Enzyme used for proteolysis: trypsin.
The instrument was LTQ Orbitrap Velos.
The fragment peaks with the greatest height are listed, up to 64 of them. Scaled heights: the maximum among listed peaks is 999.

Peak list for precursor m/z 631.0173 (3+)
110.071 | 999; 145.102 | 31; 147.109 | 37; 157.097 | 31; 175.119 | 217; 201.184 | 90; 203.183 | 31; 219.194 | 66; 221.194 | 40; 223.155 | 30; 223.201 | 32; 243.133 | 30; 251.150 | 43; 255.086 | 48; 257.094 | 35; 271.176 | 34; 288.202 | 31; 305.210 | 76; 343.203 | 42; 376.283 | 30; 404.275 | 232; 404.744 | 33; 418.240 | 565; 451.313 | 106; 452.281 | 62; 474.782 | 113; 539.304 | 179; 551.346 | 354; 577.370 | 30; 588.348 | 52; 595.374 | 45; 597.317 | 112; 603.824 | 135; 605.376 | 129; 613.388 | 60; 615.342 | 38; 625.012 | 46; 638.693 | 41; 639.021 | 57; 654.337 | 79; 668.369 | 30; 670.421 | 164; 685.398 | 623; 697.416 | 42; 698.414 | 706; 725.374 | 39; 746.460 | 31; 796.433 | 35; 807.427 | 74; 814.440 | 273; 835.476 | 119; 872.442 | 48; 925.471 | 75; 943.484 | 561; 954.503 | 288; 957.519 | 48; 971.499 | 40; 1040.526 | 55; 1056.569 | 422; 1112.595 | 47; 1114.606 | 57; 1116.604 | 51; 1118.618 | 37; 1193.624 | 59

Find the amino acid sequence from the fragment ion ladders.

Neutral mass 1890.030 Da (precursor m/z 631.0173, 3+).

From a start of water plus a proton (19.018), the y ions read from the C-terminal end:
y1 175.119: +156.101 = R
y2 288.202: +113.083 = L/I
y? 588.348: +300.146 = a gap, left open
y? 685.398: +97.050 = P
y? 814.440: +129.042 = E
y? 943.484: +129.044 = E
y? 1056.569: +113.085 = L/I
y? 1193.624: +137.055 = H
Intact peptide (MH+) less the final y ion: 697.41 = a gap, left open

b series from the N-terminal end, starting value H+ (1.007):
b1 404.275: +403.268 = V with the terminal +304.21
b2 551.346: +147.071 = F
b3 698.414: +147.068 = F
b4 835.476: +137.062 = H

So far the sequence reads [iTRAQ8plex]-VFFHLEEP[300.146 Da]LR, with masses in place of the unread parts. Mass does not tell L from I, so L stands for either.

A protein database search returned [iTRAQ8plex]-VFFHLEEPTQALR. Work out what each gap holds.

- TQA: calculated 300.143, observed 300.146
Peptide mass: 1890.031 Da (calculated).

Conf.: very strong
Assigned peaks: y1 +R (175.12); y2 +L (288.20); y5 +TQA (588.35); y6 +P (685.40); y6^2 (343.20); y7 +E (814.44); y8 +E (943.48); y9 +L (1056.57); y10 +H (1193.62); y10^2 (597.32); b1 +[iTRAQ8plex]-V (404.28); b2 +F (551.35); b3 +F (698.41); b4 +H (835.48); b4^2 (418.24); b5^2 +L (474.78); b6^2 +E (539.30); b7^2 +E (603.82); y2-NH3 (271.18); y6-NH3 (668.37); y7-H2O (796.43); y8-H2O (925.47); a1 (376.28); a3 (670.42); precursor-H2O^3 (625.01); int(HL-CO) (223.16); int(LE) (243.13); int(HL) (251.15); imm H (110.07); tag ion (305.21)